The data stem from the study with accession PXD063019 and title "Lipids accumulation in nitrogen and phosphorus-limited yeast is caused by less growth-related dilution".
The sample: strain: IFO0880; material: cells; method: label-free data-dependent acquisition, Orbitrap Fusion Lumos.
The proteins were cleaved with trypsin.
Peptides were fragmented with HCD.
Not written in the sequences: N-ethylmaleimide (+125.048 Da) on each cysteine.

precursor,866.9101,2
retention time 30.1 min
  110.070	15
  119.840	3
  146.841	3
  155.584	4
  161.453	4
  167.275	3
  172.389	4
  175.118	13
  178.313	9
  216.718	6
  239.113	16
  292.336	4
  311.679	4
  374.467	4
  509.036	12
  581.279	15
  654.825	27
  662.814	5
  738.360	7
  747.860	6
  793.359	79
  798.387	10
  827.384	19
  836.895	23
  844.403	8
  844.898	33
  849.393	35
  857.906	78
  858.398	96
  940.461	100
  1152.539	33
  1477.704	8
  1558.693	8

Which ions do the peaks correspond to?
110.07  imm(H)
175.12  y1
239.11  b2
581.28  b5
654.83  y11 2+
662.81  b12 2+
747.86  y13 2+
793.36  b7
798.39  y14 2+
857.91  precursor-H2O 2+
858.40  precursor-NH3 2+
940.46  y8
1152.54  y10
1477.70  y13-NH3
1558.69  b14

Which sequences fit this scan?
HTGERPDGFAQQSFR
Confidence: secure